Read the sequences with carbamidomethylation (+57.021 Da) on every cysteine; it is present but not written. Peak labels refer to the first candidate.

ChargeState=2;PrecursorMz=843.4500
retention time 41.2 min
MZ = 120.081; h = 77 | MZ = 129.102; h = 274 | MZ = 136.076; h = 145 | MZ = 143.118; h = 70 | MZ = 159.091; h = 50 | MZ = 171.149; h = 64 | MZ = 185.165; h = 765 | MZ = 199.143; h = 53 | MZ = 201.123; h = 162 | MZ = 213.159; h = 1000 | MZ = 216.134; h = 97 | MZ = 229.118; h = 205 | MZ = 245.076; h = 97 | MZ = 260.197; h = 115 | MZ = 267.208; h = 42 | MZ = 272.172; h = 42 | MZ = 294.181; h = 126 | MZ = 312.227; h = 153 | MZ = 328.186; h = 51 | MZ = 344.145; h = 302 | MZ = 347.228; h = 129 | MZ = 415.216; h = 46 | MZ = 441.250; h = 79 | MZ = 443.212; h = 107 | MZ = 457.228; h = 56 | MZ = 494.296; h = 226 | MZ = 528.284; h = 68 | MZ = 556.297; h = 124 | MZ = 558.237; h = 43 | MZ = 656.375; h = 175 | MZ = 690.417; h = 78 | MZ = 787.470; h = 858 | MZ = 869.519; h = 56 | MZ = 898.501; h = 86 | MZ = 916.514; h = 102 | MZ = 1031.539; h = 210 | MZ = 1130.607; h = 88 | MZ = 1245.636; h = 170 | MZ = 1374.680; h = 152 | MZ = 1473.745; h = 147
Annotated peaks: y_2 (260.197), y_3 (347.228), y_4 (494.296), y_6 (690.417), y_7 (787.470), y_8 (916.514), y_9 (1031.539), y_10 (1130.607), y_11 (1245.636), y_12 (1374.680), y_13 (1473.745), b_2 (213.159), b_3 (312.227), b_5 (556.297), y_8-H2O (898.501), a_2 (185.165), internal VV-CO (171.149), internal VV (199.143), internal VE-CO (201.123), internal SK (216.134), internal VE (229.118), internal ED (245.076), internal PPV (294.181), internal VVE (328.186), internal VED (344.145), internal PPVF (441.250), internal VVED (443.212), internal PPVFS (528.284), internal PPVFSK (656.375), imm. F (120.081)
Peptide matches:
1. IVVEDVDEPPVFSKL [99%]
Modified residues: none
Calculated mass: 1684.8924 Da
Intensity explained: 88%
Bond coverage: 11 of 14

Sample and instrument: Sampled organism(s): Homo sapiens. Experimental condition: material: urine; clinical group: healthy; extract: protein fraction (ultrafiltration retentate, digested); fraction: fraction 3-5; method: LC-MS/MS, Q Exactive. Precursor fragmentation: HCD.